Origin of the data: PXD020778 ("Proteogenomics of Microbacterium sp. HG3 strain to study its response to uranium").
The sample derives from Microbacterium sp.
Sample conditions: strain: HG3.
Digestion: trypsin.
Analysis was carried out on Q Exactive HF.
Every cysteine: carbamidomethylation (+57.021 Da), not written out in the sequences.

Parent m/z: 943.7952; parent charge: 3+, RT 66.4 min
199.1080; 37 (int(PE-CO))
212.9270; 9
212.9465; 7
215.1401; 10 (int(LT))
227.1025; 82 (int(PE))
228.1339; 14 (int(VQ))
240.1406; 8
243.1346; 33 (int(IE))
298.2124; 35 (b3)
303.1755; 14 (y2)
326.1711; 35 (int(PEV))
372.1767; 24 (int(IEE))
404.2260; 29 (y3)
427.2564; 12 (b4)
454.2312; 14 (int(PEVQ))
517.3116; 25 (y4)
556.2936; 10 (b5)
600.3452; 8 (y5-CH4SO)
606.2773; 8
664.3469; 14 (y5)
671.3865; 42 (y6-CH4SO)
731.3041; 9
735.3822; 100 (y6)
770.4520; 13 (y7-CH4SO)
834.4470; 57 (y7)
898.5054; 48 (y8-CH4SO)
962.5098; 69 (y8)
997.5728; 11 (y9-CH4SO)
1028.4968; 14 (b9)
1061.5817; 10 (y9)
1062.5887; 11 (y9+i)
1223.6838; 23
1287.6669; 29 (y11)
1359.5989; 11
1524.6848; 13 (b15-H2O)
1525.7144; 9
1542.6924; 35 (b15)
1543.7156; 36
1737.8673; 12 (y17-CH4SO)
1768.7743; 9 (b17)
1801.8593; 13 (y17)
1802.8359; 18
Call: AIIEEYATHPGDTGSPEVQVAM(+15.99)LTQR 0.99
PTMs: oxidation on M22
Elemental formula: C121H193N33O43S
Monoisotopic mass: 2828.3651 Da
Explained intensity: 86%
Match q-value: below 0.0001
Observed mass: 2828.364 Da